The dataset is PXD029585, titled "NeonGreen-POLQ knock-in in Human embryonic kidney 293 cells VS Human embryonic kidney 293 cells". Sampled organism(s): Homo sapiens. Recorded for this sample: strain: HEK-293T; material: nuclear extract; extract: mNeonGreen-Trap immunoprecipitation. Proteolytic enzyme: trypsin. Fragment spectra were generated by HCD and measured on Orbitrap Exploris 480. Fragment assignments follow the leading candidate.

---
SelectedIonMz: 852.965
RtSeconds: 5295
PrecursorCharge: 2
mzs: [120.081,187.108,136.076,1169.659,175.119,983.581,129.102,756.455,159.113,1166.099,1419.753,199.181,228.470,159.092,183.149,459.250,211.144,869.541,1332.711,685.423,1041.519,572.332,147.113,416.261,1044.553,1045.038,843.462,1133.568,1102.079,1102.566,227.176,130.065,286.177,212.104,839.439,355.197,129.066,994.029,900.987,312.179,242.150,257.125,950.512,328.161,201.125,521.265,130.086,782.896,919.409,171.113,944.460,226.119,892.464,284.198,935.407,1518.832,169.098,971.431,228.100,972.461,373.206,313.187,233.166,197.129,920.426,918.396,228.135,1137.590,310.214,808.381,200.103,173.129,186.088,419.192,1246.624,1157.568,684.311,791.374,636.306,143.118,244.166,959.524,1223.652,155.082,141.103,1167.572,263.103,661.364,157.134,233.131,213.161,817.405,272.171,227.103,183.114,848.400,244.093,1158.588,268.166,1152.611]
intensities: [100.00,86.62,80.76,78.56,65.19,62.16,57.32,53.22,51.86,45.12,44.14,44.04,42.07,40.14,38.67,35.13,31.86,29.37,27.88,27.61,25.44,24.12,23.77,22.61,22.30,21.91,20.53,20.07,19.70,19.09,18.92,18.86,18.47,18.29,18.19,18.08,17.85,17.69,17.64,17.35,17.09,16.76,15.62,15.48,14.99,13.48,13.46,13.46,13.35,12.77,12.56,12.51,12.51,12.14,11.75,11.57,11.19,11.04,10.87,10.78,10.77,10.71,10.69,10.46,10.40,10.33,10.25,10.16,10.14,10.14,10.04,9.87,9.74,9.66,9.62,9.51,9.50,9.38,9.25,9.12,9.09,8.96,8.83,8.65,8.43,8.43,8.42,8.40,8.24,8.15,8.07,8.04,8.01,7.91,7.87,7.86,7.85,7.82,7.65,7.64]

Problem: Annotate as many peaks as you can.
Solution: 175.119 -> y1 +R; 312.179 -> y2 +H; 459.250 -> y3 +F; 572.332 -> y4 +I; 685.423 -> y5 +L; 756.455 -> y6 +A; 869.541 -> y7 +L; 983.581 -> y8 +N; 1169.659 -> y9 +W; 1332.711 -> y10 +Y; 1419.753 -> y11 +S; 1518.832 -> y12 +V; 187.108 -> b2 +SV; 286.177 -> b3 +V; 373.206 -> b4 +S; 169.098 -> b2-H2O; 268.166 -> b3-H2O; 355.197 -> b4-H2O; 159.113 -> a2; 199.181 -> internal-LI-CO; 227.176 -> internal-LI; 228.135 -> internal-NL; 120.081 -> imm(F); 136.076 -> imm(Y); 159.092 -> imm(W)

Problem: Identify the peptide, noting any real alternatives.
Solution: SVVSYWNLALIFHR, probability 0.99

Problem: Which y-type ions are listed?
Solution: y1, y2, y3, y4, y5, y6, y7, y8, y9, y10, y11 and y12.

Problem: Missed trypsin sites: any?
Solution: No.